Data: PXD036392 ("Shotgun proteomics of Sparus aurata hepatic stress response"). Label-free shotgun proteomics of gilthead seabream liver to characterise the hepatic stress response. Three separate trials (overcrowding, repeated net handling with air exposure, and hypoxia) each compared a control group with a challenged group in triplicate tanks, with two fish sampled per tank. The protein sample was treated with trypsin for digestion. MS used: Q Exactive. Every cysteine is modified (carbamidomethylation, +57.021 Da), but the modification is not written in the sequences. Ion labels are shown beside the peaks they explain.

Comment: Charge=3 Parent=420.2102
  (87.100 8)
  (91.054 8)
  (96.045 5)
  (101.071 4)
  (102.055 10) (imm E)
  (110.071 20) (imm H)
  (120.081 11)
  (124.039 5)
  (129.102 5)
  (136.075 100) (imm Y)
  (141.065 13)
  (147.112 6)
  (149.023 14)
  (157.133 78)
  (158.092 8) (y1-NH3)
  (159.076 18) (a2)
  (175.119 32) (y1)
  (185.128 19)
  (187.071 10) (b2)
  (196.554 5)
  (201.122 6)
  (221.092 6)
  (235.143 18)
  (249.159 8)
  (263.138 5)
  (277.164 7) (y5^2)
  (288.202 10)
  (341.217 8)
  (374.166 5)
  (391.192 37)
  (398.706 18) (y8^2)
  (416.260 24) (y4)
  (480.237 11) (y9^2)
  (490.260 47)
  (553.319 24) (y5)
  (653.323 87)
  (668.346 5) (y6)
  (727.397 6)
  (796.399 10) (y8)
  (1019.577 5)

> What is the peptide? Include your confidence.
GEIYGADHGIAR
Probability: 99%
Next best: none in contention

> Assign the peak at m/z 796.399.
m/z 796.399 is labelled y8, which refers to the last 8 residues (GADHGIAR), charge 1+.

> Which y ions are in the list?
y1, y4, y5, y6, y8 and y9.